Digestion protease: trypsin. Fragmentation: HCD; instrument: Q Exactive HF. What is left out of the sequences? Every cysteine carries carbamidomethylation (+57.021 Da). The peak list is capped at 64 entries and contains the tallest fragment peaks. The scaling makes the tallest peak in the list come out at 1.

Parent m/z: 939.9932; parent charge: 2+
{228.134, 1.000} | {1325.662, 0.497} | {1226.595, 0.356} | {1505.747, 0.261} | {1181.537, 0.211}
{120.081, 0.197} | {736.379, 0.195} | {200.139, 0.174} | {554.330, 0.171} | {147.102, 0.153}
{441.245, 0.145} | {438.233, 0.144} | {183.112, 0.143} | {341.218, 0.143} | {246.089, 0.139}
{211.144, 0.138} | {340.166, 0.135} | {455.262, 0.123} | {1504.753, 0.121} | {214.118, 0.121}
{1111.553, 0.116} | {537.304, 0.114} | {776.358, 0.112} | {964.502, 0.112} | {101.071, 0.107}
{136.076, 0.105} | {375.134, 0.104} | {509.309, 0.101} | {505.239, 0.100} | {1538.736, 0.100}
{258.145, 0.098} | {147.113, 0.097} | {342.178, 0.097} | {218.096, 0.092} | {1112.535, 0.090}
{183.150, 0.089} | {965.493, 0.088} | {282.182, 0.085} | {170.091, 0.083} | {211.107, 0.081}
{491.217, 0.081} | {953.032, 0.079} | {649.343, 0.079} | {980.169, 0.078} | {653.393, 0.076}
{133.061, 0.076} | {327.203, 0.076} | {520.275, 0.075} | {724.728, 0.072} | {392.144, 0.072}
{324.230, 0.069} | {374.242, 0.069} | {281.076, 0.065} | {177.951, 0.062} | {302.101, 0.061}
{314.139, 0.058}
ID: LNLNVVDFEVSTSSVQK, secure, 99%
Modified residues: none | Elemental formula: C82H135N21O29 | Calculated mass: 1877.9735 Da | Intensity explained: 62% | Backbone bonds with an ion: 11 of 16 | Order not fixed by the main ion series: L1-N2, E9-V10, T12-S14, V15-Q16
Peak labels:
Imm-Q	101.07
Imm-F	120.08
y1	147.11
a2	200.14
b2-NH3	211.11
internal-NV	214.12
b2	228.13
y2-NH3	258.15
internal-LNV	327.20
b3	341.22
internal-NLN	342.18
y3	374.24
internal-DFE	392.14
b4-NH3	438.23
internal-NLNV	441.25
b4	455.26
internal-VDFE	491.22
b5-NH3	537.30
b5	554.33
y6	649.34
b6	653.39
y7	736.38
y9	964.50
y10	1111.55
y11	1226.60
y12	1325.66
b14	1505.75